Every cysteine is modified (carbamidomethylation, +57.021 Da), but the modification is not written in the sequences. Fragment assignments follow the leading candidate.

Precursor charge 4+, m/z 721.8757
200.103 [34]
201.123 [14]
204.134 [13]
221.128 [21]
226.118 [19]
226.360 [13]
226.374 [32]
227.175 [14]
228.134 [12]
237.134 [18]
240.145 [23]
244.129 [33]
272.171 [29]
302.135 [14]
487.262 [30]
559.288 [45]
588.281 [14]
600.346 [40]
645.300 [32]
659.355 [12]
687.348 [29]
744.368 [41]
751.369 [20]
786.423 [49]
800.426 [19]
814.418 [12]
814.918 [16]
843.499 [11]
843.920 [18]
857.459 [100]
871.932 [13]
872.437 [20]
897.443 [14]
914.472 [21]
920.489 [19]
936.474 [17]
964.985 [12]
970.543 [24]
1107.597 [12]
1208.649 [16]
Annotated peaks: no ion series assigned
Best candidate: unknown
Neutral mass: 2883.474 Da

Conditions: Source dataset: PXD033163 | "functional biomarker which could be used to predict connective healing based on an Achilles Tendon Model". This sample is of Homo sapiens origin. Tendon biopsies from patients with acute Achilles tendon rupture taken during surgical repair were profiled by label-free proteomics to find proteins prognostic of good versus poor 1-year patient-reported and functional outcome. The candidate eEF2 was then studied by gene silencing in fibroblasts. Peptides were generated by digestion with trypsin. Fragmentation technique: HCD.